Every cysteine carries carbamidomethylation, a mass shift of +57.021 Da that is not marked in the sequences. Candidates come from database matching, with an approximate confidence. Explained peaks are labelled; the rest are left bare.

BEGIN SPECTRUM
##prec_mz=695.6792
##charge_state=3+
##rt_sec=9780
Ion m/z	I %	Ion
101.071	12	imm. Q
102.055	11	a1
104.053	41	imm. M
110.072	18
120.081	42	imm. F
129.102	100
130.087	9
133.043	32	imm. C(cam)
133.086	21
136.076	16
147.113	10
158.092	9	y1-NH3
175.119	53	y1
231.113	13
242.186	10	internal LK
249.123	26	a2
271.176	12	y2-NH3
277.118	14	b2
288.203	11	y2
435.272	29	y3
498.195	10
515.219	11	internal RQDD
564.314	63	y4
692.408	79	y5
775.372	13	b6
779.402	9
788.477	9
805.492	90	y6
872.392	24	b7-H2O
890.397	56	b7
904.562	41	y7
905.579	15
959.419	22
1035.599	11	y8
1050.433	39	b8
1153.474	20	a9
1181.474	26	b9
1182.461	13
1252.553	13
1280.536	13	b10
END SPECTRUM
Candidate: EFVRQDDCMVLKEFLR
Confidence: secure
PTMs: only the fixed ones | Formula: C91H145N25O27S2 | Theoretical neutral mass: 2084.0183 Da | Mass error: -1.2 ppm | Share of listed intensity explained: 74% | Bond coverage: 11 of 15

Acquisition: Sampled organism(s): Homo sapiens. Sample conditions: material: peripheral blood mononuclear cells; treatment: untreated control; extract: cytoplasmic proteins; method: LC-MS/MS, Q Exactive. The protein sample was treated with trypsin for digestion. Fragment ions were generated by HCD.